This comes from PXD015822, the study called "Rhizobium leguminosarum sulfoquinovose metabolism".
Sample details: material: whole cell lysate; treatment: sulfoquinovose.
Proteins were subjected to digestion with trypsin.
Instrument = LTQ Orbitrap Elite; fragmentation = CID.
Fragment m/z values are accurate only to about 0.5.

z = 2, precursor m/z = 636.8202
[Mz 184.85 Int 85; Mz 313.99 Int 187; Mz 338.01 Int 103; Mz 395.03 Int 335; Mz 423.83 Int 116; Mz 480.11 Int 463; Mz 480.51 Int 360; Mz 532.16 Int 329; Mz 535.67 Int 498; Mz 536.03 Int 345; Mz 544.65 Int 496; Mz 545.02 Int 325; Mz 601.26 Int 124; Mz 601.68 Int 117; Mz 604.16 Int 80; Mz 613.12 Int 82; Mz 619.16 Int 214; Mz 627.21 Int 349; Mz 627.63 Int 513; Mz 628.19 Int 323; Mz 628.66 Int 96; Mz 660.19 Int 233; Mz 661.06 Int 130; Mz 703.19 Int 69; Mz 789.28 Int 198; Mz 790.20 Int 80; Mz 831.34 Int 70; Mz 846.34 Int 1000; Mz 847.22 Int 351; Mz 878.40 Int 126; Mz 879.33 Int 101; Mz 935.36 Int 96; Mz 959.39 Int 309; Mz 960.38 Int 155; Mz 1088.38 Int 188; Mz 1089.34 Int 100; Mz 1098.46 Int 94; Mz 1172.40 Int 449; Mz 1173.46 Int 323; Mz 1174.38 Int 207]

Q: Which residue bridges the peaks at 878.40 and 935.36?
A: Observed difference: 56.96. Matching residue: glycine (G). Residue mass: 57.02.

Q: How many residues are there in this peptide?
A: The peptide is 11 residues long.

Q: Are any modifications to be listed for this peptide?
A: No, none to report.

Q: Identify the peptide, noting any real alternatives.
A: ALELGEQHGYR
Estimated probability: 0.99
Other candidates: none

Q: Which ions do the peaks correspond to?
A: 313.99 = b3, 338.01 = y2, 395.03 = y3, 423.83 = y7^2+, 480.11 = y8^2+, 532.16 = y4, 544.65 = y9^2+, 601.26 = y10^2+, 613.12 = b6, 627.63 = precursor-H2O^2+, 660.19 = y5, 661.06 = y5 M+1, 789.28 = y6, 790.20 = y6 M+1, 846.34 = y7, 847.22 = y7 M+1, 878.40 = b8, 935.36 = b9, 959.39 = y8, 960.38 = y8 M+1, 1088.38 = y9, 1089.34 = y9 M+1, 1098.46 = b10

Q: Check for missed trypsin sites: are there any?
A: None.

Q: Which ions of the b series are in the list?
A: b3, b6, b8, b9 and b10.